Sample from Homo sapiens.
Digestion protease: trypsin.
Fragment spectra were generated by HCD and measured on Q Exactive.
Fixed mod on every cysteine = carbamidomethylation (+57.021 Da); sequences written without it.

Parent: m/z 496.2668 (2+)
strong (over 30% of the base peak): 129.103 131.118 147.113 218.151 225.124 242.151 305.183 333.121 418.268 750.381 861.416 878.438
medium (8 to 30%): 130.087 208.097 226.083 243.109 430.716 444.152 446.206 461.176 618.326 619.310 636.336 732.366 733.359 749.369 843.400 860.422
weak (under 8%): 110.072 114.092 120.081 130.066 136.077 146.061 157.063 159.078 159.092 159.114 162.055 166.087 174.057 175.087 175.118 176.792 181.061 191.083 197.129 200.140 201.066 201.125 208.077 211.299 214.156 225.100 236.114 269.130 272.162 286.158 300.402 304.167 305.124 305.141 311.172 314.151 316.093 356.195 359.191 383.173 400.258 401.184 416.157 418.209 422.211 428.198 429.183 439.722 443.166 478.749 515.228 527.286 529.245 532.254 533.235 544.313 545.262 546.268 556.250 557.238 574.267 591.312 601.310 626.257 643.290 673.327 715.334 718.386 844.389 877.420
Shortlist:
1. IQNW[Dioxidation]LSAK (0.90)
Formula: C44H70N12O14
Calculated monoisotopic mass: 990.5134 Da
Error: +5.6 ppm
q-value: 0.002
Source protein: Cyclic GMP-AMP synthase (CGAS, Q8N884)
Assigned peaks:
129.103 y1-H2O
130.087 y1-NH3
147.113 y1
159.078 internal-SA
159.092 Imm-W
200.140 y2-H2O
201.125 y2-NH3
214.156 a2
218.151 y2
225.124 b2-NH3
242.151 b2
243.109 internal-QN
272.162 internal-LSA
305.124 internal-NW[Dioxidation]-CO
305.183 y3
333.121 internal-NW[Dioxidation]
356.195 b3
400.258 y4-H2O
418.268 y4
430.716 y7-H2O^2
439.722 y7^2
446.206 internal-NW[Dioxidation]L
461.176 internal-QNW[Dioxidation]
533.235 internal-NW[Dioxidation]LS
546.268 a4
556.250 b4-H2O
557.238 b4-NH3
574.267 b4
618.326 y5-H2O
619.310 y5-NH3
636.336 y5
732.366 y6-H2O
733.359 y6-NH3
750.381 y6
860.422 y7-H2O
861.416 y7-NH3
878.438 y7